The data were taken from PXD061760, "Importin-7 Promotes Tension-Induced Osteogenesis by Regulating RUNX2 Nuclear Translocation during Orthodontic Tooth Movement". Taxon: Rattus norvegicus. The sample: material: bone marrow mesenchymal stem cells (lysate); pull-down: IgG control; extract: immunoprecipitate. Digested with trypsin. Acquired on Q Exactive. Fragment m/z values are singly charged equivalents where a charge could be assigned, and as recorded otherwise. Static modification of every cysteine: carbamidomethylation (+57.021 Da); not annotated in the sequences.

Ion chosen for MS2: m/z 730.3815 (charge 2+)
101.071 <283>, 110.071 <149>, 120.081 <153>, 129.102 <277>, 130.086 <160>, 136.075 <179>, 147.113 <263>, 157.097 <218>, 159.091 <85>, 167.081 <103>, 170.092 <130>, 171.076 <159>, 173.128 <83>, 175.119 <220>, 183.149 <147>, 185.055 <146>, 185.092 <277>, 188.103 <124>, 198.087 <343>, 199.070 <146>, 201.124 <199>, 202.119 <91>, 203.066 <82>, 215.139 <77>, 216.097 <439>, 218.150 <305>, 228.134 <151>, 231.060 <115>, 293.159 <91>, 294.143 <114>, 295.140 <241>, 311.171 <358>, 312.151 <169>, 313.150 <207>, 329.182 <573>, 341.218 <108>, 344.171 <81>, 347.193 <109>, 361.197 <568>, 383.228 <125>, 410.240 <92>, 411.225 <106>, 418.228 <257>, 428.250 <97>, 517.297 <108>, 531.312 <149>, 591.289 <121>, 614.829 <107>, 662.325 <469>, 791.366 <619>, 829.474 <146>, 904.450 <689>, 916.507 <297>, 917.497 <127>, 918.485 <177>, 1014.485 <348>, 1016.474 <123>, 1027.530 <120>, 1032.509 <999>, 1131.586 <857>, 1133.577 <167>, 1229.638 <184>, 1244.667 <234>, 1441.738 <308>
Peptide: QSLVQLEATEWR - 0.99
PTMs: none
Chemical formula: C64H102N18O21
Explained intensity: 56%
Observed mass: 1458.748 Da
Residues the ladder does not order: Q1-S2, T9-E10
Fragment ions:
y1+ 175.12
y2+ 361.20
y4+ 591.29
y5+ 662.33
y6+ 791.37
y7+ 904.45
y8+ 1032.51
y9+ 1131.59
y10+ 1244.67
b2+ 216.10
b3+ 329.18
b4+ 428.25
y2-NH3+ 344.17
b2-H2O+ 198.09
b2-NH3+ 199.07
b3-H2O+ 311.17
b3-NH3+ 312.15
b4-H2O+ 410.24
b4-NH3+ 411.23
a1+ 101.07
a2+ 188.10
internal SL-CO 173.13
internal SL 201.12
internal VQ 228.13
internal LVQ 341.22
imm(W) 159.09